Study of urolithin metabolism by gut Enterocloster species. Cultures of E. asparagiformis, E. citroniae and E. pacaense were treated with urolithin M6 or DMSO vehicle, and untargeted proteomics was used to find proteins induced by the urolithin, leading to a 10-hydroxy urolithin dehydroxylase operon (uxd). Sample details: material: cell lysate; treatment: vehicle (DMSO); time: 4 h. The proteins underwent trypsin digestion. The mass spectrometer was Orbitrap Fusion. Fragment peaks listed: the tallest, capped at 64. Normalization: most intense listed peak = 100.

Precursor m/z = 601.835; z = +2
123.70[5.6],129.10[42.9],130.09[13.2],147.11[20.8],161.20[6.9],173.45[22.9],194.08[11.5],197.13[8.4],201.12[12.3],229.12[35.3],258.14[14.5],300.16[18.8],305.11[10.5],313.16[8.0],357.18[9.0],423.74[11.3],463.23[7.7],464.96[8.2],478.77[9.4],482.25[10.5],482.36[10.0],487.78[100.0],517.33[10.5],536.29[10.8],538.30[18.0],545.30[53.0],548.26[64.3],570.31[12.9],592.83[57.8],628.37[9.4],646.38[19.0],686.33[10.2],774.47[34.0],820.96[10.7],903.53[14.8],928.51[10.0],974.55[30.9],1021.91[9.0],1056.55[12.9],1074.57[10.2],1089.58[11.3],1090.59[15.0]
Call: IDAEKEKLEK, 99%
PTMs: none
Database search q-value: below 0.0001
Taxon: [Clostridium] asparagiforme
Precursor neutral mass: 1201.655 Da
Order taken from the database: K7-E9
Peaks accounted for:
ion	m/z
y1-H2O	129.10
y1-NH3	130.09
y1	147.11
a2	201.12
b2	229.12
y2-H2O	258.14
b3	300.16
y8-H2O^2	478.77
y8^2	487.78
y4	517.33
y9-H2O^2	536.29
y9^2	545.30
precursor-H2O^2	592.83
y5-H2O	628.37
y5	646.38
b6	686.33
y6	774.47
y7	903.53
y8	974.55
b9	1056.55
y9	1089.58
y9+i	1090.59